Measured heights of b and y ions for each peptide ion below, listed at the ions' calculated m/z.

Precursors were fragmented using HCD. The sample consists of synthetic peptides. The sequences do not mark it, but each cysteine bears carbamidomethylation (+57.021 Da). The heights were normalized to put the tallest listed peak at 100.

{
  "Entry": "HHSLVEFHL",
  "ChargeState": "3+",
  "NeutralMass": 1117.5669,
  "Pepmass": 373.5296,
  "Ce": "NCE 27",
  "peakList": [[132.102, 15, "y1"], [138.066, 6, "b2^2+"], [181.582, 11, "b3^2+"], [238.124, 16, "b4^2+"], [269.161, 100, "y2"], [275.125, 77, "b2"], [352.180, 4, "b6^2+"], [362.157, 88, "b3"], [416.229, 47, "y3"], [475.241, 84, "b4"], [545.272, 76, "y4"], [574.310, 11, "b5"], [644.340, 64, "y5"], [703.352, 12, "b6"], [850.421, 5, "b7"]]
}

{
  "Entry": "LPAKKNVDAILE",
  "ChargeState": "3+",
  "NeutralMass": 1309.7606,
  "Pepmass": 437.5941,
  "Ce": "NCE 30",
  "peakList": [[148.060, 96, "y1"], [211.144, 8, "b2"], [261.145, 21, "y2"], [282.181, 2, "b3"], [376.245, 4, "b7^2+"], [410.276, 4, "b4"], [433.758, 7, "b8^2+"], [469.277, 100, "b9^2+"], [525.819, 42, "b10^2+"], [582.361, 2, "b11^2+"], [751.482, 6, "b7"], [866.509, 4, "b8"], [937.547, 21, "b9"], [1050.631, 9, "b10"]]
}

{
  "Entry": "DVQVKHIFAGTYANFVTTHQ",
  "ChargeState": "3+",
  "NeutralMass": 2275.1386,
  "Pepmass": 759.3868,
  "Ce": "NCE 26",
  "peakList": [[147.076, 100, "y1"], [215.103, 15, "b2"], [284.135, 23, "y2"], [343.161, 27, "b3"], [354.195, 4, "b6^2+"], [385.183, 12, "y3"], [410.737, 8, "b7^2+"], [442.230, 8, "b4"], [484.272, 8, "b8^2+"], [486.231, 35, "y4"], [519.790, 8, "b9^2+"], [548.301, 4, "b10^2+"], [585.299, 35, "y5"], [598.825, 15, "b11^2+"], [680.356, 15, "b12^2+"], [707.383, 15, "b6"], [715.875, 15, "b13^2+"], [732.367, 23, "y6"], [772.896, 15, "b14^2+"], [820.468, 15, "b7"], [846.410, 54, "y7"], [895.965, 8, "b16^2+"], [917.448, 42, "y8"], [946.489, 8, "b17^2+"], [967.500, 15, "y17^2+"], [1031.529, 8, "y18^2+"], [1038.573, 19, "b9"], [1080.511, 15, "y9"], [1238.580, 12, "y11"]]
}

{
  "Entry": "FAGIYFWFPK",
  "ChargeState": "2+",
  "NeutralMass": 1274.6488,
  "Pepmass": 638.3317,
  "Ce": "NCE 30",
  "peakList": [[147.113, 6, "y1"], [219.113, 75, "b2"], [244.166, 65, "y2"], [276.134, 90, "b3"], [389.218, 7, "b4"], [391.234, 48, "y3"], [444.226, 8, "y6^2+"], [577.313, 26, "y4"], [724.382, 34, "y5"], [885.429, 7, "b7"], [887.445, 100, "y6"], [1000.529, 10, "y7"], [1057.551, 82, "y8"], [1128.588, 24, "y9"]]
}

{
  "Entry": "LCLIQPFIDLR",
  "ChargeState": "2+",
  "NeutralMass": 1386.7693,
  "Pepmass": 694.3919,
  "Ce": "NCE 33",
  "peakList": [[175.119, 6, "y1"], [274.122, 84, "b2"], [288.203, 44, "y2"], [387.206, 66, "b3"], [403.230, 7, "y3"], [500.290, 7, "b4"], [516.314, 2, "y4"], [628.349, 2, "b5"], [663.382, 4, "y5"], [760.435, 100, "y6"], [872.470, 6, "b7"], [888.494, 49, "y7"], [1001.578, 41, "y8"], [1114.662, 38, "y9"], [1274.693, 2, "y10"]]
}

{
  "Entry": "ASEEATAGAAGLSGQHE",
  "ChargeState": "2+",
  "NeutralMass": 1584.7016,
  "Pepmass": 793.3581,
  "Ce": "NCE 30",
  "peakList": [[148.060, 4, "y1"], [159.076, 8, "b2"], [285.119, 33, "y2"], [288.119, 12, "b3"], [413.178, 7, "y3"], [417.162, 31, "b4"], [470.199, 30, "y4"], [488.199, 15, "b5"], [557.231, 40, "y5"], [589.246, 9, "b6"], [660.284, 7, "b7"], [670.315, 10, "y6"], [717.305, 5, "b8"], [727.337, 50, "y7"], [788.342, 6, "b9"], [798.374, 47, "y8"], [859.379, 2, "b10"], [869.411, 22, "y9"], [926.433, 100, "y10"], [997.470, 51, "y11"], [1098.517, 47, "y12"], [1169.555, 23, "y13"], [1298.597, 6, "y14"]]
}

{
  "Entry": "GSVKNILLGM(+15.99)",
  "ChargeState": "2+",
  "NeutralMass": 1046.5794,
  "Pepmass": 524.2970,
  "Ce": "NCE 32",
  "peakList": [[166.053, 67, "y1"], [223.075, 100, "y2"], [336.159, 19, "y3"], [372.224, 3, "b4"], [449.243, 5, "y4"], [486.267, 8, "b5"], [599.351, 22, "b6"], [712.435, 25, "b7"], [804.465, 5, "y7"], [825.519, 13, "b8"], [882.541, 4, "b9"]]
}

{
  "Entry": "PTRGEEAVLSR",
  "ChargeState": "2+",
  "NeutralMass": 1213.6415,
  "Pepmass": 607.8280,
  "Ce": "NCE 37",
  "peakList": [[175.119, 95, "y1"], [199.108, 17, "b2"], [262.151, 17, "y2"], [271.140, 1, "b5^2+"], [335.661, 5, "b6^2+"], [355.209, 23, "b3"], [371.180, 26, "b7^2+"], [375.235, 13, "y3"], [412.230, 4, "b4"], [420.714, 8, "b8^2+"], [474.303, 11, "y4"], [477.256, 1, "b9^2+"], [508.778, 26, "y9^2+"], [520.772, 2, "b10^2+"], [541.273, 17, "b5"], [545.341, 45, "y5"], [559.302, 23, "y10^2+"], [670.315, 34, "b6"], [674.383, 32, "y6"], [741.353, 64, "b7"], [803.426, 14, "y7"], [840.421, 77, "b8"], [860.447, 100, "y8"], [953.505, 27, "b9"], [1040.537, 17, "b10"]]
}

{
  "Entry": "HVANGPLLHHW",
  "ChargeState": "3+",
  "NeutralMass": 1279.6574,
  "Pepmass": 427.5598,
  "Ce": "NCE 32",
  "peakList": [[205.097, 8, "y1"], [211.611, 2, "b4^2+"], [237.135, 28, "b2"], [240.111, 2, "y3^2+"], [288.648, 1, "b6^2+"], [296.653, 3, "y4^2+"], [308.172, 11, "b3"], [342.156, 59, "y2"], [401.722, 6, "y6^2+"], [422.215, 9, "b4"], [430.232, 3, "y7^2+"], [479.236, 100, "b5"], [576.289, 2, "b6"], [592.299, 17, "y4"], [689.373, 8, "b7"], [705.383, 13, "y5"], [802.436, 7, "y6"], [859.457, 2, "y7"], [939.516, 3, "b9"]]
}

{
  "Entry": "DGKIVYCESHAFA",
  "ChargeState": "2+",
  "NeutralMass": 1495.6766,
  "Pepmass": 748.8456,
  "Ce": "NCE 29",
  "peakList": [[173.056, 1, "b2"], [237.123, 10, "y2"], [301.151, 57, "b3"], [308.160, 2, "y3"], [414.235, 100, "b4"], [445.219, 19, "y4"], [513.303, 50, "b5"], [532.251, 17, "y5"], [595.269, 61, "b10^2+"], [630.788, 67, "b11^2+"], [661.294, 8, "y6"], [662.821, 7, "y11^2+"], [676.366, 12, "b6"], [691.332, 11, "y12^2+"], [704.322, 21, "b12^2+"], [821.325, 26, "y7"], [836.397, 4, "b7"], [965.440, 7, "b8"], [984.388, 68, "y8"], [1052.472, 13, "b9"], [1083.456, 70, "y9"], [1189.531, 5, "b10"], [1196.541, 30, "y10"], [1260.568, 5, "b11"]]
}

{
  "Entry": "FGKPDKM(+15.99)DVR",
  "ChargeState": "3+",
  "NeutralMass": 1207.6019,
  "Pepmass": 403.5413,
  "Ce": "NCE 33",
  "peakList": [[175.119, 13, "y1"], [205.097, 4, "b2"], [274.187, 100, "y2"], [332.676, 5, "y5^2+"], [333.192, 4, "b3"], [337.187, 1, "b6^2+"], [389.214, 14, "y3"], [390.189, 3, "y6^2+"], [438.716, 46, "y7^2+"], [468.218, 1, "b8^2+"], [502.763, 3, "y8^2+"], [531.274, 11, "y9^2+"], [536.250, 8, "y4"], [545.272, 3, "b5"], [664.345, 7, "y5"], [673.367, 1, "b6"], [779.372, 9, "y6"], [876.424, 17, "y7"]]
}

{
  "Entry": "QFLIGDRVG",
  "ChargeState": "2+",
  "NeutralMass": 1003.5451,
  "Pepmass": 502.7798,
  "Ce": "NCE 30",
  "peakList": [[276.134, 14, "b2"], [308.674, 3, "y6^2+"], [331.209, 7, "y3"], [365.216, 1, "y7^2+"], [389.218, 13, "b3"], [446.236, 11, "y4"], [502.302, 18, "b4"], [503.257, 100, "y5"], [616.341, 57, "y6"], [729.425, 52, "y7"], [876.494, 7, "y8"]]
}

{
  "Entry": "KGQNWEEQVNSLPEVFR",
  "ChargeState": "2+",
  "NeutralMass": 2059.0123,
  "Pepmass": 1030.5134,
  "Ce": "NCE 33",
  "peakList": [[175.119, 52, "y1"], [186.124, 6, "b2"], [314.182, 15, "b3"], [322.187, 18, "y2"], [421.256, 21, "y3"], [428.225, 9, "b4"], [614.305, 6, "b5"], [647.351, 100, "y5"], [743.347, 12, "b6"], [760.435, 12, "y6"], [847.467, 21, "y7"], [872.390, 9, "b7"], [961.510, 45, "y8"], [1000.448, 9, "b8"], [1060.579, 24, "y9"], [1188.637, 15, "y10"], [1317.680, 21, "y11"], [1413.676, 6, "b12"], [1446.722, 15, "y12"]]
}